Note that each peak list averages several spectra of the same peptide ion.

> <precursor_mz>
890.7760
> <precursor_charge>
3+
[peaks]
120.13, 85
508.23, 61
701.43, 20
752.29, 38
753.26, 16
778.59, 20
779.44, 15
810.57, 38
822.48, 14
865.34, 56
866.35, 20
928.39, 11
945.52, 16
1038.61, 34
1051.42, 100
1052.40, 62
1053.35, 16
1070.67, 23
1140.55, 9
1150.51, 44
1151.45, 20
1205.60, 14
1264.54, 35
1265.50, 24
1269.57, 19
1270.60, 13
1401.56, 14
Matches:
1. AAFQLLHM(+15.99)VLEHNVWLEDAFDR - almost certain, 99%
Modifications: oxidation on M8
Formula: C122H180N32O34S
Theoretical neutral mass: 2669.3060 Da
Order not fixed by the main ion series: A1-L5, L6-H7, E17-D18, A19-R22
Peak identities:
1051.42	y8+
120.13	imm F
1052.40	y8+ iso1
508.23	y4+
865.34	y7+
1150.51	y9+
752.29	y6+
810.57	b14++
1264.54	y10+
1265.50	y10+ iso1
1070.67	y17++
866.35	y7+ iso1
701.43	y11++
1151.45	y9+ iso1
1269.57	b11+
945.52	y15++
753.26	y6+ iso1
822.48	y13++
1401.56	y11+
1270.60	b11+ iso1
928.39	b8+
1140.55	b10+

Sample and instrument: organism=Zea mays. MS2 fragmentation method: HCD. Low-resolution MS/MS; allow 0.5 m/z on fragment masses.